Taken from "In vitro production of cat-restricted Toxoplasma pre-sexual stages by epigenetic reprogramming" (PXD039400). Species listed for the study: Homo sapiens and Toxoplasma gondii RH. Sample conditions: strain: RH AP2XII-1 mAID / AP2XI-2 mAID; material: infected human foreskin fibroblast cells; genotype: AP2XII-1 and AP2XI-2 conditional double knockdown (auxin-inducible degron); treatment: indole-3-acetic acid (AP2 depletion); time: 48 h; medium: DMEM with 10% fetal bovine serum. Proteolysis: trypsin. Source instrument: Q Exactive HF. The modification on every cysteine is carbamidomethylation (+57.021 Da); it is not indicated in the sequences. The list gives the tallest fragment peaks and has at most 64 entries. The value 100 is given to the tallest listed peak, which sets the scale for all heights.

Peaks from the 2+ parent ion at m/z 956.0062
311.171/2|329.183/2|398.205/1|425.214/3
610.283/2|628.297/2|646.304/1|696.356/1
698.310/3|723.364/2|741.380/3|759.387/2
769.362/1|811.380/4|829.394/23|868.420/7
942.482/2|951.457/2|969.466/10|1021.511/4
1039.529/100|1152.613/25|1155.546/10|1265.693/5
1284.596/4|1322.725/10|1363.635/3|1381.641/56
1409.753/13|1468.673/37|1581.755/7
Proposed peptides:
- ELTSASGLLPLPGGGSQGGGR [90%]
Elemental formula: C80H135N25O29
Precursor mass error: +6.3 ppm
Explained intensity: 56%
Bonds covered: 7 of 20
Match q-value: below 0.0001
From protein: Putative collagen alpha-1(III) chain, related protein (BN1205_097300, A0A125YIJ7)
Residues whose order the peaks leave open: E1-A5, P12-R21
Fragment matches: 628.297 = b7-H2O | 646.304 = b7 | 741.380 = b8-H2O | 759.387 = b8 | 811.380 = y10-H2O | 829.394 = y10 | 942.482 = y11 | 1021.511 = y12-H2O | 1039.529 = y12 | 1152.613 = y13 | 1265.693 = y14 | 1322.725 = y15 | 1409.753 = y16
Looks chimeric with: LSQISPEWTGLGTDSYR, 2+, precursor 955.47. Ions: 329.183 = b3 | 425.214 = y3 | 698.310 = y6 | 868.420 = y8 | 969.466 = y9 | 1155.546 = y10 | 1381.641 = y12 | 1468.673 = y13 | 1581.755 = y14